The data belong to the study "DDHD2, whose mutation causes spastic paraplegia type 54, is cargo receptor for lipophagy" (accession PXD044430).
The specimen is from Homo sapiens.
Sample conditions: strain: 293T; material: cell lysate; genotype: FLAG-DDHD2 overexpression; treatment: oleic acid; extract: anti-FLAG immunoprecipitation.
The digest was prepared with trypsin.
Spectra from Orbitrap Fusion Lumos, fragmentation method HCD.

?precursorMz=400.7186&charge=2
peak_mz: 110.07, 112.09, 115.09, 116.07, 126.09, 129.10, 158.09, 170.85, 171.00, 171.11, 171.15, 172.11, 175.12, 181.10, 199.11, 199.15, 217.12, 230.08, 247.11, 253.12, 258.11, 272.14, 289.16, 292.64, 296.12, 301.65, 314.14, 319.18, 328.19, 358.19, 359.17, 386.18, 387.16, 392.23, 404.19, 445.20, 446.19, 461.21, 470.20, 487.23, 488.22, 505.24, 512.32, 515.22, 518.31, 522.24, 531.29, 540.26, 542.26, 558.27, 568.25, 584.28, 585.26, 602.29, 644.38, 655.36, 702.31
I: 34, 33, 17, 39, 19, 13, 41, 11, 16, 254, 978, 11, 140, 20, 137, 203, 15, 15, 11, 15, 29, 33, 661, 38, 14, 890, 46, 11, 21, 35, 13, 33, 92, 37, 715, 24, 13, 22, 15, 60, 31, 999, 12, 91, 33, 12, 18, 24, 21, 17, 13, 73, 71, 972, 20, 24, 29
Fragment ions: Imm-R-NH3 at 112.09, y1-NH3 at 158.09, int. PT-CO at 171.11, a2 at 171.15, y1 at 175.12, int. PT-H2O at 181.10, int. PT at 199.11, b2 at 199.15, int. DGG at 230.08, y5++ at 253.12, y3-NH3 at 272.14, y3 at 289.16, y6-H2O++ at 292.64, int. PTD-H2O at 296.12, y6++ at 301.65, int. PTD at 314.14, y4-H2O at 386.18, y4-NH3 at 387.16, y4 at 404.19, y5-H2O at 487.23, y5-NH3 at 488.22, y5 at 505.24, y6-H2O at 584.28, y6-NH3 at 585.26, y6 at 602.29
Call: VVPTDGGR (prob. 99%)
Chemical formula: C33H57N11O12; Theoretical neutral mass: 799.4188 Da; Mass error: +4.8 ppm; Share of listed intensity explained: 90%; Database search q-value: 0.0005; Precursor neutral mass: 799.423 Da; Order taken from the database: none